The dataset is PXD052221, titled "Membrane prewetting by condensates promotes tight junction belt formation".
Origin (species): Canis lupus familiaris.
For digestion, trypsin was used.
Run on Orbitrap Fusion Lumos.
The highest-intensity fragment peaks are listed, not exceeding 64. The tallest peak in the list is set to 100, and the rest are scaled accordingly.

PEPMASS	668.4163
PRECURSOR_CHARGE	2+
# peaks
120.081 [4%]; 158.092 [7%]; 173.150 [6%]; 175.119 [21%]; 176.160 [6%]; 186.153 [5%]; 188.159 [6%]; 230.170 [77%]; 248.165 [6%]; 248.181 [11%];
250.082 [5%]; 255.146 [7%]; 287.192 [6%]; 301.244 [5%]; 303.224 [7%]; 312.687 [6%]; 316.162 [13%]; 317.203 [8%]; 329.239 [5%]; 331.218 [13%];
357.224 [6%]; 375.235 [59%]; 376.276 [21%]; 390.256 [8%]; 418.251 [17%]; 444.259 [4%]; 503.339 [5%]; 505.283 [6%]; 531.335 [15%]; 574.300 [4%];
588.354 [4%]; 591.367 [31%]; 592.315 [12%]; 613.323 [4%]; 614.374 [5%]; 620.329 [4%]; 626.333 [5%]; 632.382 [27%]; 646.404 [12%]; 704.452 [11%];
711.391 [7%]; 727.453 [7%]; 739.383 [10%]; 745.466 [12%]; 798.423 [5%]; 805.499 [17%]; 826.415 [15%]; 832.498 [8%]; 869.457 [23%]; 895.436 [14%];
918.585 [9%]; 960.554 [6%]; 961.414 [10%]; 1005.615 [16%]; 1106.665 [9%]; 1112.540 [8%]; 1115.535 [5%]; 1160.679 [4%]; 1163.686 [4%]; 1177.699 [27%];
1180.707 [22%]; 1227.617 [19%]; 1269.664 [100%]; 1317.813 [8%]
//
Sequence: (tmt)-TSLTISQK(tmt)
Match probability: 0.99
Molecular formula: C53[13C]8H108N12[15N]2O18
Theoretical neutral mass: 1334.8175 Da
Precursor error: +0.4 ppm
Explained intensity: 37%
Bonds covered: 7 of 7
Precursor neutral mass: 1334.818 Da
Ion assignments: 230.170 = cleaved tag; 303.224 = a1; 331.218 = b1; 376.276 = y1; 390.256 = a2; 418.251 = b2; 503.339 = a3; 531.335 = b3; 591.367 = y3; 614.374 = b4-H2O; 632.382 = b4; 704.452 = y4; 727.453 = b5-H2O; 745.466 = b5; 805.499 = y5; 832.498 = b6; 918.585 = y6; 960.554 = b7; 1005.615 = y7